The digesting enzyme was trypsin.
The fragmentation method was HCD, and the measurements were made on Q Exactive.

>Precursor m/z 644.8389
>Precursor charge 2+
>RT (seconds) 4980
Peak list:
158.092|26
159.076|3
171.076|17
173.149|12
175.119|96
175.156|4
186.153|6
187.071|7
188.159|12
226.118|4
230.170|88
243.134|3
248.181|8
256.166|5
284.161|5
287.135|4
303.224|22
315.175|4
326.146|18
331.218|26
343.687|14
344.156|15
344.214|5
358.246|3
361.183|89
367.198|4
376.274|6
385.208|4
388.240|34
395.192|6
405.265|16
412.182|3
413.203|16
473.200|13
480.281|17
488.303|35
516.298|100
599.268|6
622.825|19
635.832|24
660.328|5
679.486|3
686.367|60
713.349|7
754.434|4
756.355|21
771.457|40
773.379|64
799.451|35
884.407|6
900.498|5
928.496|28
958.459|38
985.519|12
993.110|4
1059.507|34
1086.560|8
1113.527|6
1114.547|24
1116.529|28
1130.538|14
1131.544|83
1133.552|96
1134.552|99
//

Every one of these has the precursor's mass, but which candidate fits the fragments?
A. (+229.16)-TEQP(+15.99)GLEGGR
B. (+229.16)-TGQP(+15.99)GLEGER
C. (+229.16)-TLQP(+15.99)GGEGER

(+229.16)-TGQP(+15.99)GLEGER, option B. The counts of b and y ions that match are 4 for A, 12 for B and 8 for C.

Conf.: 0.90
What each peak is:
158.09,y1-NH3
159.08,int(EG-CO)
171.08,int(P(+15.99)G)
175.12,y1
187.07,int(EG)
230.17,intact tag
243.13,int(LE)
284.16,int(P(+15.99)GL)
287.14,y2-NH3
303.22,a1
331.22,b1
344.16,y3-NH3
361.18,y3
388.24,b2
413.20,int(P(+15.99)GLE)
473.20,y4-NH3
488.30,a3
516.30,b3
599.27,int(P(+15.99)GLEGE)
635.83,precursor-H2O^2
660.33,y6
686.37,b5
756.36,y7-NH3
771.46,a6
773.38,y7
799.45,b6
884.41,y8-NH3
900.50,a7
928.50,b7
958.46,y9
985.52,b8